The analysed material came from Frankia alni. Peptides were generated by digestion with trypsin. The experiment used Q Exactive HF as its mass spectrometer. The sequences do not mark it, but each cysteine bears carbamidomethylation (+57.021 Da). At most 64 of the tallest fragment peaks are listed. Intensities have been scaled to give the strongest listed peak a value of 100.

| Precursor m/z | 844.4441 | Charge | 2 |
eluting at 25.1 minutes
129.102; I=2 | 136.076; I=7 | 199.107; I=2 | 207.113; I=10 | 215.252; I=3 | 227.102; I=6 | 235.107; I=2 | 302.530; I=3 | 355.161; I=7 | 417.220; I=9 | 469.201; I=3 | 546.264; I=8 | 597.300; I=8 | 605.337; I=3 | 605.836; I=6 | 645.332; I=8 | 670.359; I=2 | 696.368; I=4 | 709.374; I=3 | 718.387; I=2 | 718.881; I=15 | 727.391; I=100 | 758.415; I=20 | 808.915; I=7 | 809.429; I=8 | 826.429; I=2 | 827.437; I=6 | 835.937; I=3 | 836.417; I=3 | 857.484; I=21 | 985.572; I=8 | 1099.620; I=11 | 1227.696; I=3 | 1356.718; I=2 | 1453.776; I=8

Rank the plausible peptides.
  AYPEQNKVLVEGANR	confident, 99%

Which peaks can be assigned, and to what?
727.391 y13^2+ | 857.484 y8 | 758.415 y7 | 718.881 y13-NH3^2+ | 1099.620 y10 | 207.113 a2 | 417.220 y4 | 985.572 y9 | 1453.776 y13 | 597.300 PEQNK internal | 645.332 y6 | 546.264 y5 | 136.076 imm(Y) | 355.161 PEQ internal | 808.915 y14^2+ | 605.836 y11-NH3^2+ | 227.102 PE internal | 696.368 PEQNKV internal | 605.337 y11-H2O^2+ | 469.201 PEQN internal | 1356.718 y12 | 718.387 y13-H2O^2+ | 199.107 PE-CO internal | 235.107 b2

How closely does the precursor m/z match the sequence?
That is an error of +2.8 ppm, since the calculated m/z is 844.4417.

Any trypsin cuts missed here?
It contains 1, located after K7.